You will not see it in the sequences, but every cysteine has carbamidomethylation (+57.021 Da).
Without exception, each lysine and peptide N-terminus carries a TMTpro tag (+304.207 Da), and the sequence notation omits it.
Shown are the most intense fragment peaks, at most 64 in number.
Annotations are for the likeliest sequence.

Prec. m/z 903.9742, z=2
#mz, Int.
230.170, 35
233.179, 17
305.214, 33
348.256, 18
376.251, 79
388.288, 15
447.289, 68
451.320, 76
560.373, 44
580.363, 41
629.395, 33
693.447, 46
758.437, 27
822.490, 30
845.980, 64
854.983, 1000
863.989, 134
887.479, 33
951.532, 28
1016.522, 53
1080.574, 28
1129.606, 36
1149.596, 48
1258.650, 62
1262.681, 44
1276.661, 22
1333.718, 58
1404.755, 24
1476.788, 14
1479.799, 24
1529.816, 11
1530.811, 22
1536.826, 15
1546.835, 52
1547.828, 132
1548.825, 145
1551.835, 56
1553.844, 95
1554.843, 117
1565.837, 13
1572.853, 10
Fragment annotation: 305.214 [intact tag], 348.256 [a1], 376.251 [b1], 447.289 [b2], 451.320 [y1], 560.373 [b3], 580.363 [y2], 629.395 [b4-98], 693.447 [y3], 758.437 [b5-98], 822.490 [y4], 854.983 [precursor-98^2], 887.479 [b6-98], 951.532 [y5], 1016.522 [b7-98], 1080.574 [y6], 1129.606 [b8-98], 1149.596 [y7-98], 1258.650 [b9-98], 1262.681 [y8-98], 1333.718 [y9-98]
Peptide call: AALS(+79.97)EEELEK
ID confidence: 0.99
PTMs: phosphorylation on S4 | Elemental formula: C63[13C]14H130N13[15N]4O29P | Calculated mass: 1805.9309 Da | Bond coverage: 9 of 9 | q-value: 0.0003 | Protein: Eukaryotic translation initiation factor 4 gamma 1 (EIF4G1, Q04637) | Position in protein: 1235-1244 | Observed mass: 1805.934 Da | Residues the ladder does not order: none

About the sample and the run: Derived from Homo sapiens. The sample: run type: fraction series; extract: Fe-NTA phosphopeptide enrichment; fraction: 9. The proteins underwent trypsin digestion. Measured on Orbitrap Ascend (HCD).